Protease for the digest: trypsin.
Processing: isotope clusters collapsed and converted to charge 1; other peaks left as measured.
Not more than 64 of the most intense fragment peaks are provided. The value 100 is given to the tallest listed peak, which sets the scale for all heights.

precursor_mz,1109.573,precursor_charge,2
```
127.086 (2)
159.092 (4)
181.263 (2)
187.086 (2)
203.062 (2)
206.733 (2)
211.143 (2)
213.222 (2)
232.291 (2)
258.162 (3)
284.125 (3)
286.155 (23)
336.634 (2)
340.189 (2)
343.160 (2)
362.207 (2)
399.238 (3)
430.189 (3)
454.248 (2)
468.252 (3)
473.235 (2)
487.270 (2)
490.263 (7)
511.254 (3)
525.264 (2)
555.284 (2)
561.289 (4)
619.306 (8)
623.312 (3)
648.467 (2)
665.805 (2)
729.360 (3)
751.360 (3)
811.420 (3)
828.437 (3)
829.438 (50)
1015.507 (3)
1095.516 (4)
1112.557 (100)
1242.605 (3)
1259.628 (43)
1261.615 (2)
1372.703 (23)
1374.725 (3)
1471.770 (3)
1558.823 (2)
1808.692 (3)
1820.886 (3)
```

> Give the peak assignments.
159.092 imm W; 211.143 internal-PL; 258.162 a2; 284.125 internal-PGE; 286.155 b2; 340.189 internal-EPL; 362.207 y3; 399.238 b3; 468.252 b4-H2O; 473.235 y4-NH3; 490.263 y4; 555.284 b5-H2O; 619.306 y5; 729.360 b7-H2O; 811.420 y7-H2O; 828.437 b8-H2O; 829.438 y7; 1015.507 y9; 1095.516 y10-NH3; 1112.557 y10; 1242.605 y11-NH3; 1259.628 y11; 1372.703 y12; 1471.770 y13; 1558.823 y14

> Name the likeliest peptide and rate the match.
VWLSSSSVIFPGEPLEQSQK
Match confidence: 0.99